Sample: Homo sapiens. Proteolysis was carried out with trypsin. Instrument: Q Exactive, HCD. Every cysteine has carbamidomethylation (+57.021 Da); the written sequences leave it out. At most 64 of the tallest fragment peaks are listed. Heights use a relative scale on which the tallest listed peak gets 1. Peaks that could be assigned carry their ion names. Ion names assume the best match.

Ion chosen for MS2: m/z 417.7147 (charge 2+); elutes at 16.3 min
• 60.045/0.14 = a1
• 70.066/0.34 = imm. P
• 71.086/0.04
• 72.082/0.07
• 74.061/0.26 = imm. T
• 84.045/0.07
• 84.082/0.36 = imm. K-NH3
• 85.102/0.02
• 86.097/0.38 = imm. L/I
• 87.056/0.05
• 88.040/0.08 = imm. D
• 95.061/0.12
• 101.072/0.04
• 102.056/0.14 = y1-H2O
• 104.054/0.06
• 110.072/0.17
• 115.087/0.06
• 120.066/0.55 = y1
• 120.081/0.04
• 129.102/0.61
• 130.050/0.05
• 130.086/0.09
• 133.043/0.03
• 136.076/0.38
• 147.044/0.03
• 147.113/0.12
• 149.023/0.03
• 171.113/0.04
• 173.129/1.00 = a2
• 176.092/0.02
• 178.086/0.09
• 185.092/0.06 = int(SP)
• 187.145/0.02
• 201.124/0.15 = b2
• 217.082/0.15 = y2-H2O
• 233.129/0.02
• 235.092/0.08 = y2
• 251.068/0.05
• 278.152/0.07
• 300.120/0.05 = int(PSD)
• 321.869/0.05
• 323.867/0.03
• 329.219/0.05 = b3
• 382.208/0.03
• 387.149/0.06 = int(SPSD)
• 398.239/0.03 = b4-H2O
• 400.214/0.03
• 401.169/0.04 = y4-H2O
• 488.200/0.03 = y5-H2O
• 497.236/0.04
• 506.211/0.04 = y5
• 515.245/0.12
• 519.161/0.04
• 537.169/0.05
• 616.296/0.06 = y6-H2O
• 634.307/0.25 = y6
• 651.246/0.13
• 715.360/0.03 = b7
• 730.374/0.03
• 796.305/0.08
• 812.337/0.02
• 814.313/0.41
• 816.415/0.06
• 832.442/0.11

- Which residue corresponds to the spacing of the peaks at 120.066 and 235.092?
  The observed gap, 115.026, agrees with the residue mass of aspartate (D), 115.027.

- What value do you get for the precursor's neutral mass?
  From (m/z − 1.00728) × 2 we get 833.415 Da.

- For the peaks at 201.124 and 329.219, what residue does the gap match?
  Gap 128.095: lysine (K), residue mass 128.095.

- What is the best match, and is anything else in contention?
  SLKSPSDT - probable, 95%

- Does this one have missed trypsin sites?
  The enzyme failed to cut after K3, giving a count of 1.

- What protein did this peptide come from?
  Partner and localizer of BRCA2 (PALB2, Q86YC2), residues 354 to 361.

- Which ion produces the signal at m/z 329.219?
  Ion b3 is the peak at m/z 329.219: the first 3 residues (SLK), charge 1+.